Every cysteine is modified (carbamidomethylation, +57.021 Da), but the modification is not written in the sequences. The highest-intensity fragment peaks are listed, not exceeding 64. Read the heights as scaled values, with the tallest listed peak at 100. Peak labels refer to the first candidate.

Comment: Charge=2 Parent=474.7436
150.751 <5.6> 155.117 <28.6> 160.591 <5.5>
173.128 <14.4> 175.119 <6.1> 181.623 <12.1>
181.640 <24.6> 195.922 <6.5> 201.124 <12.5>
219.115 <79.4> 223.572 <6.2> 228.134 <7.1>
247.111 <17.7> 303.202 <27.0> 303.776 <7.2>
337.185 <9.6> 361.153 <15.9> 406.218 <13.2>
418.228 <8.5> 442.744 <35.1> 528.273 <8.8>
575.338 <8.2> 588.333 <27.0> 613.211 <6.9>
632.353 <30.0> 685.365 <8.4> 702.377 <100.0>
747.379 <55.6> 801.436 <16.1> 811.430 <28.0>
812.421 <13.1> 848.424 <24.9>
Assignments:
219.12,a_2+
228.13,int(NL)
247.11,b_2+
303.20,y_3+
361.15,b_3+
418.23,y_4+
442.74,prec-CH4SO++
588.33,y_6+
702.38,y_7+
801.44,y_8+
Best hit: M[Oxidation]VNLGDGVK
Confidence: very high
Alternatives: none
Modifications: oxidation on M1
Elemental formula: C39H69N11O14S
Precursor mass error: -2.1 ppm
Cleavages seen: 5 of 8
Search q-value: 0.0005
From protein: Iron transport multicopper oxidase FET5 (FET5, P43561)
Residues: 350-358
Order taken from the database: L4-G5, G7-K9

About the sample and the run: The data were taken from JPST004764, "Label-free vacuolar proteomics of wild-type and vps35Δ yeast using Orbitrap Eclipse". Sample species: Saccharomyces cerevisiae. The enzyme used for digestion was trypsin. Instrument and fragmentation method: Orbitrap Eclipse, HCD.